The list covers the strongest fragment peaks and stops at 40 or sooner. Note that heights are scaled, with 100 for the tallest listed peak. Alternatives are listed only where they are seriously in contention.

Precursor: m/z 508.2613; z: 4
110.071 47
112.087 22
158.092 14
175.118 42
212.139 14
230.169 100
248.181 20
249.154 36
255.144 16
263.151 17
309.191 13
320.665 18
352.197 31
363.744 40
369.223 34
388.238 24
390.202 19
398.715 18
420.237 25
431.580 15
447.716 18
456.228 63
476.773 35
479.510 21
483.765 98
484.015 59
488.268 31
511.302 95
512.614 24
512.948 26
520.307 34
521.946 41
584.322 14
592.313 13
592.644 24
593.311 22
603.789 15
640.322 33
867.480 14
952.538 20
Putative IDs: {"[+229.1629]-GTHDRDPS[+79.9663]EK[+229.1629]PPR": 0.99}
Mods: a TMT 6/10/11-plex tag on the N-terminus, phosphorylation on S8 and a TMT 6/10/11-plex tag on K10
Chemical formula: C77[13C]8H139N24[15N]2O29P
Theoretical neutral mass: 2029.0148 Da
Precursor error: +0.6 ppm
Cleavages seen: 8 of 12
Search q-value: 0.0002
Taxon: Homo sapiens
Precursor neutral mass: 2029.016 Da
Annotated peaks: 110.071 (Imm-H) | 112.087 (Imm-R-NH3) | 158.092 (y1-NH3) | 175.118 (y1) | 230.169 (tag ion) | 255.144 (y2-NH3) | 263.151 (b3^2+) | 320.665 (b4^2+) | 352.197 (y3-NH3) | 363.744 (y4^2+) | 369.223 (y3) | 388.238 (b2) | 390.202 (b5-NH3^2+) | 398.715 (b5^2+) | 447.716 (b6-NH3^2+) | 456.228 (b6^2+) | 483.765 (p-H3PO4^4+) | 484.015 (p-H3PO4^4+ isotope) | 511.302 (y7-H3PO4^2+) | 603.789 (b9-H3PO4^2+) | 640.322 (b4)

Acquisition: The specimen is from Homo sapiens. Sample details: material: biliary tract cancer cells; strain: KKU-100; time: 15 min; extract: Fe(III)-IMAC phosphopeptide enrichment. The digesting enzyme was trypsin. The data come from Q Exactive.